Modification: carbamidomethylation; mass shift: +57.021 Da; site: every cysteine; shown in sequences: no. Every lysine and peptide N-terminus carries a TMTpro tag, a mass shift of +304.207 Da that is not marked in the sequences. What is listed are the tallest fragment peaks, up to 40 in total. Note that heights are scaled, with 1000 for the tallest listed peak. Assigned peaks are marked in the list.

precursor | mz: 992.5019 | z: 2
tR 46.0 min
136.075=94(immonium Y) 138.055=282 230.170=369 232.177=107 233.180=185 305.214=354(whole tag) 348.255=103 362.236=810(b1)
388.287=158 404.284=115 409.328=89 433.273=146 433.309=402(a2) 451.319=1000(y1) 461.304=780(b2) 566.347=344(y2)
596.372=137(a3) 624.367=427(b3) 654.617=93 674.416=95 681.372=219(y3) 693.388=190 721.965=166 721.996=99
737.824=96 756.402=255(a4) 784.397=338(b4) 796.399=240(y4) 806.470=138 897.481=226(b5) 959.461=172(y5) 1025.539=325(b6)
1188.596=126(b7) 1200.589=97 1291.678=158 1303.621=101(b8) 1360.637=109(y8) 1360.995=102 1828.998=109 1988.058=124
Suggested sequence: GVYCLQYDDDK - near certain, 99%
Modifications: only the fixed ones
Elemental formula: C75[13C]14H136N16[15N]4O28S
Error: -0.6 ppm
Explained intensity: 68%
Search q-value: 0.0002
From protein: F-box and WD repeat domain containing 11 (Fbxw11, A0A8I6GIW9)
Location: 266-276
Protein's organism: Rattus norvegicus
Observed mass: 1982.989 Da

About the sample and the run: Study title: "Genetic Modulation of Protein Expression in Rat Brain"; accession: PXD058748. Biological source: Rattus norvegicus. Sample details: material: whole brain. Digested with trypsin. Spectra from Orbitrap Fusion, fragmentation method HCD.